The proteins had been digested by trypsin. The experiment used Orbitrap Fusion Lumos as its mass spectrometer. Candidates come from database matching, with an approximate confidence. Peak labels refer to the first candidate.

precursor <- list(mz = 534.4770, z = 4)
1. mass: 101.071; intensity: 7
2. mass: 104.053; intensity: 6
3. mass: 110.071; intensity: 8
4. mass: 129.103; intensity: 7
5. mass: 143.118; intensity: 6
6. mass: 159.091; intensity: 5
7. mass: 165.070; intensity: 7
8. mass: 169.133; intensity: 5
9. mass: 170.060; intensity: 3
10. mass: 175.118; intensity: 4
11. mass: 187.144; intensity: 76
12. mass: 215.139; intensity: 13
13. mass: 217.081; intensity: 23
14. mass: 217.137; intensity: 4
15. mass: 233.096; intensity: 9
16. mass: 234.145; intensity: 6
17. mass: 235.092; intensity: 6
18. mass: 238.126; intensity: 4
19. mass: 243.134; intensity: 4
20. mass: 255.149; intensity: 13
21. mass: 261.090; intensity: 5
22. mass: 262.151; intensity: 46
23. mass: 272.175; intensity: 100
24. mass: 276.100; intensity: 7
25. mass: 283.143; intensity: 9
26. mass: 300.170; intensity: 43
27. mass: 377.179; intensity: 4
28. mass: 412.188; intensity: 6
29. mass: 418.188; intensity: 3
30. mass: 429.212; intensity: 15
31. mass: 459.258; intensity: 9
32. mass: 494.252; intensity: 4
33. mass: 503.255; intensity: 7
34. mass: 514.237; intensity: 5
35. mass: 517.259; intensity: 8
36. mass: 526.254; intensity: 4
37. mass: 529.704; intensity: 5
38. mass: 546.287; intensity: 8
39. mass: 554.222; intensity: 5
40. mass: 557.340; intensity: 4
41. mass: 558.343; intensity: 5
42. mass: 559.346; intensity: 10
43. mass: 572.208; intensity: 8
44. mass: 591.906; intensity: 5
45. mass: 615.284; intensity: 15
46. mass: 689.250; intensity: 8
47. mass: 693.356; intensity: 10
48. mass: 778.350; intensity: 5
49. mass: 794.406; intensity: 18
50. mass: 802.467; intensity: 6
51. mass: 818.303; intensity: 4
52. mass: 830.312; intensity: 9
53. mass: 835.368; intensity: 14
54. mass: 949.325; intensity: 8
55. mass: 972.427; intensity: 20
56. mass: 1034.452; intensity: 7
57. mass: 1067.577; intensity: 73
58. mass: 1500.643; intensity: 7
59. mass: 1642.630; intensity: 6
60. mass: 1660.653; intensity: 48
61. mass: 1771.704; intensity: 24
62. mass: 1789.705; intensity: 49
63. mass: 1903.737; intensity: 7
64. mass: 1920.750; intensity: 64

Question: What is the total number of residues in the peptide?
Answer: The peptide is 17 residues long.

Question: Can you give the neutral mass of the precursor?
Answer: 2133.879 Da, from (m/z − 1.00728) × 4.

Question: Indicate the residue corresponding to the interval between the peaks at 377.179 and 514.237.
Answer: Spacing 137.058 -> histidine (H), residue mass 137.059.

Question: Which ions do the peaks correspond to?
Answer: {"104.053": "immonium M", "110.071": "immonium H", "175.118": "y1", "187.144": "a2", "215.139": "b2", "233.096": "internal ME-CO", "261.090": "internal ME", "262.151": "y2", "377.179": "y3", "418.188": "y7++", "514.237": "y4", "554.222": "y13+++", "615.284": "y5", "778.350": "y6", "835.368": "y7", "972.427": "y8", "1500.643": "y12", "1660.653": "y13", "1771.704": "y14-H2O", "1789.705": "y14", "1903.737": "y15-NH3", "1920.750": "y15"}

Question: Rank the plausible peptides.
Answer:
* TLMEC[Carbamidomethyl]C[Carbamidomethyl]RPDHGYTHDSR	0.99

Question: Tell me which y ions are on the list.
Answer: y1, y2, y3, y4, y5, y6, y7, y8, y12, y13, y14 and y15.

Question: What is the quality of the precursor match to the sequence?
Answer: Calc. m/z 534.4767, error +0.5 ppm.